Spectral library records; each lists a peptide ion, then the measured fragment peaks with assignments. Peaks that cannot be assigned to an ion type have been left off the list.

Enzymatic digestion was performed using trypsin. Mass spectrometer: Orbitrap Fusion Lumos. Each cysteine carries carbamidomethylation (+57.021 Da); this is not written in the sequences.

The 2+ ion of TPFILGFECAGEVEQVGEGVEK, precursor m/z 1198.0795
346.175=100%[b3] 618.307=59%[y6] 459.259=43%[b4] 974.468=35%[y9] 717.374=34%[y7]
431.264=33%[a4] 245.128=32%[int. PF] 358.212=31%[int. PFI] 199.107=21%[b2] 432.247=19%[y4]
1259.603=16%[y12] 217.133=16%[int. PF-28] 1823.806=14%[y17] 328.165=14%[b3-18] 258.144=13%[y2-18]
276.155=12%[y2] 845.433=11%[y8] 561.289=11%[y5] 554.331=11%[b5-18] 171.113=11%[a2]
1330.645=10%[y13] 233.164=10%[int. FI-28] 357.177=9%[int. VEQ] 572.343=8%[b5] 418.141=7%[int. ECAG]
244.091=7%[int. GEG] 441.250=7%[b4-18] 343.160=6%[int. VGEG] 318.183=6%[a3] 486.220=6%[int. EVEQ]
414.237=6%[y4-18] 611.355=6%[b6-18] 286.138=5%[int. GEV] 277.118=4%[int. FE] 261.160=4%[int. FI]
157.097=4%[int. VG]
Probability correct: 0.99